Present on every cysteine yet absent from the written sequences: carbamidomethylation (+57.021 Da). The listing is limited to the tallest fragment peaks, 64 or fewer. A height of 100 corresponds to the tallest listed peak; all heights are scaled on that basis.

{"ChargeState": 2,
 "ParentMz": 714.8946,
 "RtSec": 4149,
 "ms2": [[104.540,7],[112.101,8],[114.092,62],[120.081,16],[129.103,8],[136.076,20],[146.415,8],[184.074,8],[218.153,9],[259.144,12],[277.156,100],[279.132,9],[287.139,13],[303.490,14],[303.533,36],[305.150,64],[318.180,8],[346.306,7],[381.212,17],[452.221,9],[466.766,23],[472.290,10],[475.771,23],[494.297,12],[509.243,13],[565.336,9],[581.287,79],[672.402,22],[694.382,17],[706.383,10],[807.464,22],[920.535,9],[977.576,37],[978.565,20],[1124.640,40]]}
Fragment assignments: 218.153 [y2] | 381.212 [y3] | 494.297 [y4] | 565.336 [y5] | 694.382 [y6] | 807.464 [y7] | 920.535 [y8] | 977.576 [y9] | 1124.640 [y10] | 305.150 [b2] | 452.221 [b3] | 509.243 [b4] | 129.103 [y1-H2O] | 287.139 [b2-H2O] | 114.092 [a1] | 277.156 [a2] | 706.383 [prec-NH3^2+] | 318.180 [int. FGL] | 120.081 [immonium F] | 136.076 [immonium Y]
Assignment: (ac)-VYFGLIEALYAK (80%)

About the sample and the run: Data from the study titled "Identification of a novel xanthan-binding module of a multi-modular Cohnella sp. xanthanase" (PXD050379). Sample: Cohnella sp. Sample conditions: strain: 56 VKM B-36720; genome: JAZDQE000000000; material: culture supernatant (secretome); extract: in-gel tryptic digest. Digestion was done with trypsin. Instrument and fragmentation method: Q Exactive HF, HCD.